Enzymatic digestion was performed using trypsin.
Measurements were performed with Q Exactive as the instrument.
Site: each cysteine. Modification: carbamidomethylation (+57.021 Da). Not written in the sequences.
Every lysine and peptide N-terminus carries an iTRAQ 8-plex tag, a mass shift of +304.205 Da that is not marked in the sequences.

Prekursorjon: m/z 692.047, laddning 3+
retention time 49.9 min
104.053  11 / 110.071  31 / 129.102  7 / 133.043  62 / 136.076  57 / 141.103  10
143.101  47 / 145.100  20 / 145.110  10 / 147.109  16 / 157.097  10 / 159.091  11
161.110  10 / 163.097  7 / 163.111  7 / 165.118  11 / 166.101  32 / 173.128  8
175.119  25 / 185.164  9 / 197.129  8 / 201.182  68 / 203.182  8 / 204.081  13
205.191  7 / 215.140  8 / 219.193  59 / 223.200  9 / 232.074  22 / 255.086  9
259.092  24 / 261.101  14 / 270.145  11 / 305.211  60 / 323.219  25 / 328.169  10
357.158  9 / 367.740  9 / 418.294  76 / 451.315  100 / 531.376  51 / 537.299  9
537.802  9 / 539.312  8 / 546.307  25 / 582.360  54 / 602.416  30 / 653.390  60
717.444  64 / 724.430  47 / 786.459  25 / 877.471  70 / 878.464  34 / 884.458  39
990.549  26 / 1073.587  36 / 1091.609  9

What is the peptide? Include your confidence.
LLADCITVCAAMK
How sure: very strong, 99%

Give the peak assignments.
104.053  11 immonium M / 110.071  31 unassigned / 129.102  7 unassigned / 133.043  62 immonium C(cam) / 136.076  57 unassigned / 141.103  10 unassigned
143.101  47 unassigned / 145.100  20 unassigned / 145.110  10 unassigned / 147.109  16 unassigned / 157.097  10 unassigned / 159.091  11 unassigned
161.110  10 unassigned / 163.097  7 unassigned / 163.111  7 unassigned / 165.118  11 unassigned / 166.101  32 unassigned / 173.128  8 unassigned
175.119  25 unassigned / 185.164  9 unassigned / 197.129  8 int IT-H2O / 201.182  68 unassigned / 203.182  8 unassigned / 204.081  13 int CA-CO
205.191  7 unassigned / 215.140  8 int IT / 219.193  59 unassigned / 223.200  9 unassigned / 232.074  22 int CA / 255.086  9 unassigned
259.092  24 unassigned / 261.101  14 unassigned / 270.145  11 unassigned / 305.211  60 cleaved tag / 323.219  25 unassigned / 328.169  10 unassigned
357.158  9 unassigned / 367.740  9 unassigned / 418.294  76 b1 / 451.315  100 y1 / 531.376  51 b2 / 537.299  9 unassigned
537.802  9 unassigned / 539.312  8 unassigned / 546.307  25 unassigned / 582.360  54 y2 / 602.416  30 b3 / 653.390  60 y3
717.444  64 b4 / 724.430  47 y4 / 786.459  25 unassigned / 877.471  70 b5 / 878.464  34 unassigned / 884.458  39 y5
990.549  26 b6 / 1073.587  36 b7-H2O / 1091.609  9 b7

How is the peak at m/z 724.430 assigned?
That peak, m/z 724.430, is y4: the last 4 residues (AAMK), charge 1+.

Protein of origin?
Beta globin (Q8JH87), residues 105 to 117.